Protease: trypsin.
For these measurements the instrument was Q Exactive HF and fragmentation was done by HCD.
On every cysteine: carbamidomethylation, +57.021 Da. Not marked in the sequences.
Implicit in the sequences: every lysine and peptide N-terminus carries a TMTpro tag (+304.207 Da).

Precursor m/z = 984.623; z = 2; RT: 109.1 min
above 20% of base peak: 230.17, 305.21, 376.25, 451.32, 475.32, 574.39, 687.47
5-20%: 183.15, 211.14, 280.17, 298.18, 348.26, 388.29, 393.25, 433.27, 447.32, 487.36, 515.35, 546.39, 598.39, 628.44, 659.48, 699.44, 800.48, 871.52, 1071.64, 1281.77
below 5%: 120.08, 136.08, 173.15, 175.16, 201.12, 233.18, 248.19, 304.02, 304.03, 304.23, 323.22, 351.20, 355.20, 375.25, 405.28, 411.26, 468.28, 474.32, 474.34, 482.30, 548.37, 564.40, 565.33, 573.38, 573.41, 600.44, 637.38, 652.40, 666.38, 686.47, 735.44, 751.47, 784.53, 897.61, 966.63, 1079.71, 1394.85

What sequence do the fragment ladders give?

The precursor appears at m/z 984.623 with charge 2+; its neutral mass is 1967.231 Da.

Start at 19.018 (water plus a proton) and follow the y series from the C-terminus:
y1 451.32: +432.30 = K(+304.21)
y2 598.39: +147.07 = F
y3 699.44: +101.05 = T
y4 800.48: +101.04 = T
y5 871.52: +71.04 = A
y7 1071.64: +200.12 = a gap that could be L/I + S, or T + V
y9 1281.77: +210.13 = a gap that could be L/I + P
y10 1394.85: +113.08 = L/I
MH+ - last y ion: 573.39 = a gap that could be L/I + R, after taking off the terminal +304.21

b ions read from the N-terminal end; the starting point is a proton (1.007):
b1 376.25: +375.24 = A with the terminal +304.21
b2 475.32: +99.07 = V
b3 574.39: +99.07 = V
b4 687.47: +113.08 = L/I
b5 784.53: +97.06 = P
b6 897.61: +113.08 = L/I

The steps fix AVVLPL(200.12 Da)ATTFK, where a mass stands for residues that they leave open. Mass does not tell L from I, so L stands for either.

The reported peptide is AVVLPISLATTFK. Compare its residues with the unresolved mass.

SL accounts for the 200.12 gap (calc. 200.116).
Its calculated mass is 1967.232 Da, and the precursor gives 1967.231.

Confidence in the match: very strong
Assignments: F immonium at 120.08, int(LP-CO) at 183.15, int(IS) at 201.12, int(LP) at 211.14, int(PIS-H2O) at 280.17, int(PIS) at 298.18, cleaved tag at 305.21, a(1) at 348.26, b(1) at 376.25, int(LPIS) at 411.26, a(2) at 447.32, y(1) at 451.32, b(2) at 475.32, int(PISLA) at 482.30, a(3) at 546.39, b(3) at 574.39, y(2) at 598.39, a(4) at 659.48, b(4) at 687.47, y(3) at 699.44, b(5) at 784.53, y(4) at 800.48, y(5) at 871.52, b(6) at 897.61, b(7)-H2O at 966.63, y(7) at 1071.64, b(8)-H2O at 1079.71, y(9) at 1281.77, y(10) at 1394.85